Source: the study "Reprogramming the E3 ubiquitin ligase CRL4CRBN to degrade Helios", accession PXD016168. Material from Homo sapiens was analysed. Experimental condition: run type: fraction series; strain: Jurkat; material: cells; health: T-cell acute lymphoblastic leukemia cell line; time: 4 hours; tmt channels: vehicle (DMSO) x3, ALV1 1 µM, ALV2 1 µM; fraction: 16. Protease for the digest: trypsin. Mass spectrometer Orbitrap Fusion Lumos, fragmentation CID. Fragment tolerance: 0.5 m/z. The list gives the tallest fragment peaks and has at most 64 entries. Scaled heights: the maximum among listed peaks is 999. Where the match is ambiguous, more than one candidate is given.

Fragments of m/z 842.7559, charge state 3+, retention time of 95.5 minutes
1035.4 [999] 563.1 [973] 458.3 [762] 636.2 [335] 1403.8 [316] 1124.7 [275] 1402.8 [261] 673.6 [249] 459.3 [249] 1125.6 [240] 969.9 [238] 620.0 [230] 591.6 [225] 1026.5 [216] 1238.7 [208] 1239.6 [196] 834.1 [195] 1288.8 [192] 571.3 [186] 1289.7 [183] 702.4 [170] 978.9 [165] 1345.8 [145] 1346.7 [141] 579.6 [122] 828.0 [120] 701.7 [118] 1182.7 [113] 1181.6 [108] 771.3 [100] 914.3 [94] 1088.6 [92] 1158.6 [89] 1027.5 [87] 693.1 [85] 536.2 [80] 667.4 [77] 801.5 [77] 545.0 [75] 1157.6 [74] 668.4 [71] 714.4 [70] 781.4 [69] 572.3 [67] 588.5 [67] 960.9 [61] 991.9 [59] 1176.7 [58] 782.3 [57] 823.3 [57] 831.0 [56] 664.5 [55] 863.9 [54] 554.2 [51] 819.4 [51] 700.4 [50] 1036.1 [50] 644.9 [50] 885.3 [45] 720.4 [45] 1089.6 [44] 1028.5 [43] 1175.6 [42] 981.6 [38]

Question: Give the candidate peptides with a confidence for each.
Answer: (tmt)-LGADGAGSTESLGGPPETELPEGR
Match confidence: 0.99
Other contenders: none

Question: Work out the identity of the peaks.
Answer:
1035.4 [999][b20^2+] 563.1 [973][y10^2+] 458.3 [762][y4] 636.2 [335][b12-H2O^2+] 1403.8 [316][n/a] 1124.7 [275][y10] 1402.8 [261][b14] 673.6 [249][b13^2+] 459.3 [249][y4 M+1] 1125.6 [240][y10 M+1] 969.9 [238][n/a] 620.0 [230][y12^2+] 591.6 [225][y11^2+] 1026.5 [216][n/a] 1238.7 [208][y12] 1239.6 [196][y12 M+1] 834.1 [195][n/a] 1288.8 [192][b12] 571.3 [186][y5] 1289.7 [183][b12 M+1] 702.4 [170][n/a] 978.9 [165][b19^2+] 1345.8 [145][b13] 1346.7 [141][b13 M+1] 579.6 [122][n/a] 828.0 [120][n/a] 701.7 [118][n/a] 1182.7 [113][n/a] 1181.6 [108][y11] 771.3 [100][n/a] 914.3 [94][b18^2+] 1088.6 [92][b10] 1158.6 [89][n/a] 1027.5 [87][n/a] 693.1 [85][b14-H2O^2+] 536.2 [80][n/a] 667.4 [77][y13-H2O^2+] 801.5 [77][y7] 545.0 [75][n/a] 1157.6 [74][b11-H2O] 668.4 [71][n/a] 714.4 [70][b6] 781.4 [69][n/a] 572.3 [67][y5 M+1] 588.5 [67][n/a] 960.9 [61][n/a] 991.9 [59][n/a] 1176.7 [58][b23^2+] 782.3 [57][n/a] 823.3 [57][n/a] 831.0 [56][n/a] 664.5 [55][b13-H2O^2+] 863.9 [54][n/a] 554.2 [51][n/a] 819.4 [51][n/a] 700.4 [50][y6] 1036.1 [50][n/a] 644.9 [50][b12^2+] 885.3 [45][n/a] 720.4 [45][n/a] 1089.6 [44][b10 M+1] 1028.5 [43][n/a] 1175.6 [42][b11] 981.6 [38][n/a]

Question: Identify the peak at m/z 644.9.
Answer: At m/z 644.9 the ion is b12^2+, which denotes the first 12 residues (LGADGAGSTESL), charge 2+.